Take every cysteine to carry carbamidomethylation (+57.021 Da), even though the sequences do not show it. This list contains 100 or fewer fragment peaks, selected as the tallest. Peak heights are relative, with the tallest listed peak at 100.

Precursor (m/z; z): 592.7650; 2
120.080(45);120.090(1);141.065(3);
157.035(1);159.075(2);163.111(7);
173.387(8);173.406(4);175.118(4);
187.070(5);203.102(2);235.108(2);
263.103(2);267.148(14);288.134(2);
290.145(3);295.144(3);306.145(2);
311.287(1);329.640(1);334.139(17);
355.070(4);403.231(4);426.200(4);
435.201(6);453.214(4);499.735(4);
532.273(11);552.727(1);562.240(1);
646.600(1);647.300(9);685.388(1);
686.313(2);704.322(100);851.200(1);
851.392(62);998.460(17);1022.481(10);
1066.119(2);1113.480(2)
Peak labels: y1 at 175.118 | y2 at 290.145 | y3 at 403.231 | y4 at 532.273 | y5 at 647.300 | y6 at 704.322 | y7 at 851.392 | y7^2 at 426.200 | y8 at 998.460 | y8^2 at 499.735 | y9 at 1113.480 | b2 at 187.070 | b3 at 334.139 | y6-18 at 686.313 | a2 at 159.075 | a3 at 306.145 | int. DF-28 at 235.108 | int. DF at 263.103 | int. FF-28 at 267.148 | int. FF at 295.144 | immonium F at 120.080
Candidate sequences:
1. ADFFGDELDR (99%)
Chemical formula: C52H73N13O19; Matched intensity: 83%; Bond coverage: 9 of 9; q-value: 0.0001; Species: Ferrimicrobium acidiphilum; Order taken from the database: none

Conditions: Sample origin: Ferrimicrobium acidiphilum DSM 19497. Experimental condition: run type: fraction series; strain: DSM 19497; material: cells; fraction: basic reverse phase fraction 04. Proteins were digested with trypsin. The instrument was Orbitrap Fusion, and the fragmentation method was HCD.